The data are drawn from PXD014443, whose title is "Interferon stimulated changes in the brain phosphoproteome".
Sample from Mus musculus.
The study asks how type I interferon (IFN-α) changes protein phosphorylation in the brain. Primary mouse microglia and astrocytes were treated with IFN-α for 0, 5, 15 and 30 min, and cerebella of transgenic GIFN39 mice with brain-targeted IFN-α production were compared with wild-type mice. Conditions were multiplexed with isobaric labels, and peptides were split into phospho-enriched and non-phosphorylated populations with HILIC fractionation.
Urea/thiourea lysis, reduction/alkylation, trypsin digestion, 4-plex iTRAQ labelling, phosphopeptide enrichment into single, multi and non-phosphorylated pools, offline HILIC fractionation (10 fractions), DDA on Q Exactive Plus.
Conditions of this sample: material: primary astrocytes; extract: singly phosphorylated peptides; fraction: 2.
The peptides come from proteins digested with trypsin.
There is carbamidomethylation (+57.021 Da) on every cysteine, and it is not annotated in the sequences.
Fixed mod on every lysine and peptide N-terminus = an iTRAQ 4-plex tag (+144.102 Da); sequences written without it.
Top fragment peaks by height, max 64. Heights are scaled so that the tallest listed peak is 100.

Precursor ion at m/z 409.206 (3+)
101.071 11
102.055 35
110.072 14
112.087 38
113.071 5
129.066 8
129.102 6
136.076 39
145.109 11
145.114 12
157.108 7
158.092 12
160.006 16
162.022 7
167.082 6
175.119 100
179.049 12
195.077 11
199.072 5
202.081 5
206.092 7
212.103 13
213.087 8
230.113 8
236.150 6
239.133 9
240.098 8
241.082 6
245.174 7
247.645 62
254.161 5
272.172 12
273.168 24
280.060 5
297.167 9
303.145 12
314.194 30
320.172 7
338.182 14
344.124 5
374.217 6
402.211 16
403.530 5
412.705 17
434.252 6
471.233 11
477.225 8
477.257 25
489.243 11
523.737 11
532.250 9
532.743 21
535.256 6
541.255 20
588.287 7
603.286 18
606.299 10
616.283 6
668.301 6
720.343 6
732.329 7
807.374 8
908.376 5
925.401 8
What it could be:
1. QESNEYRR [99%]
Modified residues: only the fixed ones | Chemical formula: C47[13C]3H80N17[15N]O18 | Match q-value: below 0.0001 | Protein match: Vimentin (Vim, P20152) | Protein's organism: Mus musculus | Measured neutral mass: 1224.596 Da | Stretches of unproven order: Y6-R7
Marked peaks: 175.119 is y1; 247.645 is y3^2+; 136.076 is imm Y; 112.087 is imm R-NH3; 102.055 is imm E; 314.194 is y2-NH3; 477.257 is y3-NH3; 273.168 is b1; 603.286 is b4; 412.705 is y6^2+; 402.211 is b2; 158.092 is y1-NH3; 471.233 is b3-H2O; 101.071 is imm Q; 145.109 is whole tag; 489.243 is b3; 606.299 is y4-NH3; 239.133 is y3-NH3^2+; 807.374 is y6-NH3; 477.225 is y7^2+; 157.108 is y1-H2O; 245.174 is a1; 732.329 is b5; 320.172 is int(YR); 374.217 is a2; 720.343 is y5-NH3; 403.530 is precursor-NH3^3+; 202.081 is int(SN)